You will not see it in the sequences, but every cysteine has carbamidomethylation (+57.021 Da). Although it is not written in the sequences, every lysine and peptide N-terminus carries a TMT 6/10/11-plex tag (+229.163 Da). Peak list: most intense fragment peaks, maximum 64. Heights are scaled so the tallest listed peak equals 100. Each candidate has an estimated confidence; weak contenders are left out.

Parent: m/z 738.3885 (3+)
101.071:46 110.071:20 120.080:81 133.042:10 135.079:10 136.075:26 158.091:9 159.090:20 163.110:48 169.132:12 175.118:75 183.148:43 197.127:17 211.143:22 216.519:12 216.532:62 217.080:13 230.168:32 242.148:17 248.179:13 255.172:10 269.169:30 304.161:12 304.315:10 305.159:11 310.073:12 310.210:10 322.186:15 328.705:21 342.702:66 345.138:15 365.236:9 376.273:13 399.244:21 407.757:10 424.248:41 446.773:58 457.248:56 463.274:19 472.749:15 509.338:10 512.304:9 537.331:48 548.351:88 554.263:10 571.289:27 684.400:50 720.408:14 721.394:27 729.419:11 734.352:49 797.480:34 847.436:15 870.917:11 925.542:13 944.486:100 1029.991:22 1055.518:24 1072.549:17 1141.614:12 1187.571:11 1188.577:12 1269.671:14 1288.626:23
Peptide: GHLFLQTDQPIYNPGQR
P(correct): 0.90
Modifications: only the fixed ones; Molecular formula: C97[13C]4H154N27[15N]O28; Calculated mass: 2212.1592 Da; Mass error: -7.0 ppm; Share of listed intensity explained: 66%; Bond coverage: 13 of 16; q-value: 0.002; Observed mass: 2212.144 Da
Ion assignments: {"101.071": "imm. Q", "110.071": "imm. H", "120.080": "imm. F", "136.075": "imm. Y", "158.091": "y(1)-NH3", "175.118": "y(1)", "183.148": "int. PI-CO", "211.143": "int. PI", "217.080": "int. TD", "230.168": "cleaved tag", "242.148": "int. LQ", "269.169": "b(3)²⁺", "342.702": "b(4)²⁺", "345.138": "int. QTD", "399.244": "b(5)²⁺", "424.248": "b(2)", "457.248": "y(4)", "463.274": "b(6)²⁺", "472.749": "y(8)²⁺", "509.338": "a(3)", "537.331": "b(3)", "554.263": "y(5)-NH3", "571.289": "y(5)", "684.400": "b(4)", "734.352": "y(6)", "797.480": "b(5)", "847.436": "y(7)", "925.542": "b(6)", "944.486": "y(8)", "1055.518": "y(9)-NH3", "1072.549": "y(9)", "1141.614": "b(8)", "1187.571": "y(10)", "1188.577": "y(10) iso1", "1269.671": "b(9)", "1288.626": "y(11)"}

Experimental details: The analysed material came from Homo sapiens. The study asked whether plasma protein N-glycosylation sites can serve as biomarkers for early diagnosis of lung adenocarcinoma. Plasma from stage I lung adenocarcinoma patients and healthy controls was TMT-labelled, enriched for N-glycopeptides and analysed by LC-MS/MS. Only a few fraction runs of one multiplexed set are deposited here. Experimental condition: material: blood plasma; extract: HILIC-enriched N-glycopeptides, deglycosylated with PNGase F; mixed groups: stage I lung adenocarcinoma and healthy controls. Enzyme used for proteolysis: trypsin. The fragmentation method was HCD, and the measurements were made on Q Exactive HF.